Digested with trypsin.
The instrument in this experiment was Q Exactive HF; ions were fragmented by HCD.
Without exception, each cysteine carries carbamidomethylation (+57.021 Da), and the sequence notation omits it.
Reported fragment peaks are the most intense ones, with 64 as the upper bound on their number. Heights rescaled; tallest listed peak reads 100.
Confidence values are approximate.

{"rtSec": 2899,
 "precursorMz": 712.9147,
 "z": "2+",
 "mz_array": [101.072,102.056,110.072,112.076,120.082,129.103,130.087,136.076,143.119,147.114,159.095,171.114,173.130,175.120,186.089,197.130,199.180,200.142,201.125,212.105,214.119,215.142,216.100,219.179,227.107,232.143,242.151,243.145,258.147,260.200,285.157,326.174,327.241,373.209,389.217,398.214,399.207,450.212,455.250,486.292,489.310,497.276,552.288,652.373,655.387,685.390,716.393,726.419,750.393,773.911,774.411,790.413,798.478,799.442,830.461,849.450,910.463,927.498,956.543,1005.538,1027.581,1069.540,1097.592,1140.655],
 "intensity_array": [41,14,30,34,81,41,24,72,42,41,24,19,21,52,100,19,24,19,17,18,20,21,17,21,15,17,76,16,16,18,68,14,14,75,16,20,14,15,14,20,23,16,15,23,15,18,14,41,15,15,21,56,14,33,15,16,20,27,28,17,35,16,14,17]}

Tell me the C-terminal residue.
Lysine, written K.

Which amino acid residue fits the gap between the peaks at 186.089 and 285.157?
The step is 99.068; valine (V) has residue mass 99.068 and matches it.

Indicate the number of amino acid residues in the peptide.
Residue count: 14.

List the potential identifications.
- ANVIASALAQIPQ(+0.98)K (0.98)

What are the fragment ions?
m/z 101.07: imm. Q
m/z 129.10: y1-18
m/z 130.09: y1-17
m/z 147.11: y1
m/z 186.09: b2
m/z 258.15: y2-18
m/z 285.16: b3
m/z 373.21: y3
m/z 486.29: y4
m/z 685.39: y6
m/z 798.48: y7
m/z 956.54: y9
m/z 1027.58: y10
m/z 1140.66: y11

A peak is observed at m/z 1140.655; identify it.
What appears at m/z 1140.655 is y11, namely the last 11 residues (IASALAQIPQK), charge 1+.